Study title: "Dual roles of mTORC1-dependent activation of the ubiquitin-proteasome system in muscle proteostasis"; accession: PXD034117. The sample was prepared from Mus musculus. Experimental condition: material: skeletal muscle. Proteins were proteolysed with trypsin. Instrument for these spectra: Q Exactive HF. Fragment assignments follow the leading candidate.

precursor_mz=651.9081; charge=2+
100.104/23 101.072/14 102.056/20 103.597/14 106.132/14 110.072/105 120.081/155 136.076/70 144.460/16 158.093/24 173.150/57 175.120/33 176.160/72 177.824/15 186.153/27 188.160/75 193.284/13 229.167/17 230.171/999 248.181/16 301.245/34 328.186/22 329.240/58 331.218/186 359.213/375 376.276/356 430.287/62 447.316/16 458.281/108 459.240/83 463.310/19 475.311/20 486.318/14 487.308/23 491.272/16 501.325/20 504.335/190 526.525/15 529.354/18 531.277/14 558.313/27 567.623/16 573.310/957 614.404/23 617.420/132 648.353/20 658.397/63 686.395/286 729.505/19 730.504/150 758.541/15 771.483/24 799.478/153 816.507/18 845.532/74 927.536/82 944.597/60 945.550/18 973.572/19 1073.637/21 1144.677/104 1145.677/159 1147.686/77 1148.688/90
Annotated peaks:
376.276: y1
504.335: y2
617.420: y3
730.504: y4
845.532: y5
944.597: y6
359.213: b1
458.281: b2
573.310: b3
686.395: b4
799.478: b5
927.536: b6
487.308: y2-NH3
331.218: a1
430.287: a2
658.397: a4
771.483: a5
328.186: internal-VDI
101.072: imm Q
102.056: imm E
230.171: whole tag
Call: [TMT6plex]-EVDILQK[TMT6plex]
Certainty: 0.99
PTMs: a TMT 6/10/11-plex tag on the N-terminus and a TMT 6/10/11-plex tag on K7
Formula: C53[13C]8H105N11[15N]2O17
Calculated monoisotopic mass: 1301.7960 Da
Backbone bonds with an ion: 6 of 6
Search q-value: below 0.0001
Species: Mus musculus
Precursor neutral mass: 1301.802 Da
Order not fixed by the main ion series: none